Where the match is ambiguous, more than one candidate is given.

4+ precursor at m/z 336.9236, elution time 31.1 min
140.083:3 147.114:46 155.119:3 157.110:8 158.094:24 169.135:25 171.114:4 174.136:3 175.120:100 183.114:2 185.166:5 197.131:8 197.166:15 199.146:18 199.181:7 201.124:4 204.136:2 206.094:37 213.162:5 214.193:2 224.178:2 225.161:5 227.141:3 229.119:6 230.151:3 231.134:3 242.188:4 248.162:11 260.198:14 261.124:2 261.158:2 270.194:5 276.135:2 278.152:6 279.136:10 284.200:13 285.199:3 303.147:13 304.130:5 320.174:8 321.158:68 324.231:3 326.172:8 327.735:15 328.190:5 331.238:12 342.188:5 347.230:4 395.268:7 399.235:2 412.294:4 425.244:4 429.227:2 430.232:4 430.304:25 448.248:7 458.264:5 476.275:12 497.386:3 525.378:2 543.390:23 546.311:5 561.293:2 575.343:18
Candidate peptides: no reliable match

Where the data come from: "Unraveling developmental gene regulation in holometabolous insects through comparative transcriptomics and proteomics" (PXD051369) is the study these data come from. Sample source (organism): Bombyx mori. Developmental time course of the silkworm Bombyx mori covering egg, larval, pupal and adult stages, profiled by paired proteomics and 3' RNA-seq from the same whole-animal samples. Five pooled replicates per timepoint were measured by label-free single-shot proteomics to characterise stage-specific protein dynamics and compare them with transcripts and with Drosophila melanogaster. Sample conditions: material: whole animal; time: egg, freshly laid (white); stage: egg. Digest: trypsin. The mass spectrometer used was Orbitrap Exploris 480, with HCD as the fragmentation method.